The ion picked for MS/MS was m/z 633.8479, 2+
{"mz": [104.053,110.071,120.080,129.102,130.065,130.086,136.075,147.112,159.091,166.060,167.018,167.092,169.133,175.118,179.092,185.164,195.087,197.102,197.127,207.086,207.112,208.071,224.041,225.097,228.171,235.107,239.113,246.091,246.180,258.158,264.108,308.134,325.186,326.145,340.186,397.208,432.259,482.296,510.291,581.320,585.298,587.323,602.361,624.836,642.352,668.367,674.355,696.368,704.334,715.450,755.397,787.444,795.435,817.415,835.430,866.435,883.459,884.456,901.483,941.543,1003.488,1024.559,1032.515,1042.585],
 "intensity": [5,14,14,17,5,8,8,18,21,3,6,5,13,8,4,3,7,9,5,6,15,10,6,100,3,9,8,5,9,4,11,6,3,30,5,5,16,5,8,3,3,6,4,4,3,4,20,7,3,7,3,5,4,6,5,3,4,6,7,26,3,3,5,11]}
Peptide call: SHTPELGIWVK (near certain, 99%)
Mods: none | Molecular formula: C59H91N15O16 | Precursor error: +3.5 ppm | Matched intensity: 61% | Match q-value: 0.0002 | Measured neutral mass: 1265.681 Da | Residues whose order the peaks leave open: S1-H2, P4-E5, G7-I8
Peak assignments: y1 +K (147.112), y2 +V (246.180), y3 +W (432.259), y5 +GI (602.361), y6 +L (715.450), y8 +PE (941.543), y9 +T (1042.585), b2 +SH (225.097), b3 +T (326.145), b8 (835.430), y1-H2O (129.102), y1-NH3 (130.086), y2-H2O (228.171), y10-H2O++ (581.320), b2-H2O (207.086), b3-H2O (308.134), b7-H2O (704.334), b8-H2O (817.415), b9-H2O (1003.488), a2 (197.102), p-H2O++ (624.836), int HT (239.113), int PEL (340.186), int PELG (397.208), int PELGI (510.291), int PELGIW (696.368), Imm-H (110.071), Imm-W (159.091)
Probable second peptide in the scan: SFMNISGNQIR/2 at m/z 633.82, with y1 (175.118), b2 (235.107), y5 (587.323), y6 (674.355), y7 (787.444), y8 (901.483), y9 (1032.515)

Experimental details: Digestion protease: trypsin. Recorded on Q Exactive HF.